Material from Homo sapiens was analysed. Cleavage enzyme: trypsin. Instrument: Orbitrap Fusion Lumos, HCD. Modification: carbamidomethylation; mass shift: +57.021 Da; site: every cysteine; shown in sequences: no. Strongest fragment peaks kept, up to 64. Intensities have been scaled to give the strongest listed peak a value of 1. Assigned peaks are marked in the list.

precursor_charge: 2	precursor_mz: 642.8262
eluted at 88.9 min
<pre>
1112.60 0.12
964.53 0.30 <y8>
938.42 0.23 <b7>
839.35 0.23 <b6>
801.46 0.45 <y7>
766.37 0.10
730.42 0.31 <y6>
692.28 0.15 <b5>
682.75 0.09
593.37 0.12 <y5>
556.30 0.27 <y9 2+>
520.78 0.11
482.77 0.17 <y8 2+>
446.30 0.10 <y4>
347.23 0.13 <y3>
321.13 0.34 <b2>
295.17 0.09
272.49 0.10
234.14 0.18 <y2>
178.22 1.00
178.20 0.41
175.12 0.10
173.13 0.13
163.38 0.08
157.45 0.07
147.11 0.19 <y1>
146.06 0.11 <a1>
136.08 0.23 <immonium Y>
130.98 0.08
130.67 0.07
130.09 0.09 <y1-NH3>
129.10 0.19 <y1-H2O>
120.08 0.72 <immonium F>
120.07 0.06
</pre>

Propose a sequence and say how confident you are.
(ac)-MFYAHFVLSK
ID confidence: 0.99
Other possibilities: none found

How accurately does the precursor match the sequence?
Since the calculated m/z is 642.8259, the error works out to +0.5 ppm.